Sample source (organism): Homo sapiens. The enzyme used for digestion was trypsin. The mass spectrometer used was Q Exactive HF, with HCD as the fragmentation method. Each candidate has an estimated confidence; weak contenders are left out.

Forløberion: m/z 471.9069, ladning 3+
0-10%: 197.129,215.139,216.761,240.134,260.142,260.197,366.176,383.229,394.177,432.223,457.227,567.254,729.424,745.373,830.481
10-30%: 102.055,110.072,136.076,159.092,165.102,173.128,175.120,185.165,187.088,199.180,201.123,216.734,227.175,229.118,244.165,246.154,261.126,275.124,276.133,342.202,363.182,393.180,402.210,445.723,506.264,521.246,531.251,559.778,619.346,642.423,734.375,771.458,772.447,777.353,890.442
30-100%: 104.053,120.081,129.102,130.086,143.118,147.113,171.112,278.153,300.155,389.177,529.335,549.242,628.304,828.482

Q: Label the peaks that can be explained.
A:
- 147.11: y1
- 278.15: y2
- 393.18: y3
- 506.26: y4
- 619.35: y5
- 734.38: y6
- 567.25: b5
- 129.10: y1-H2O
- 130.09: y1-NH3
- 260.14: y2-H2O
- 261.13: y2-NH3
- 549.24: b5-H2O
- 275.12: b5-H2O++
- 777.35: b7-H2O
- 389.18: b7-H2O++
- 890.44: b8-H2O
- 445.72: b8-H2O++
- 559.78: b10-H2O++
- 102.06: a1
- 342.20: internal LDL
- 366.18: internal DHL
- 457.23: internal DLLD
- 104.05: immonium M
- 110.07: immonium H

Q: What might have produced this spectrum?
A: EGKDHLDLLDMK
Reliability: almost certain
Competing matches: none in contention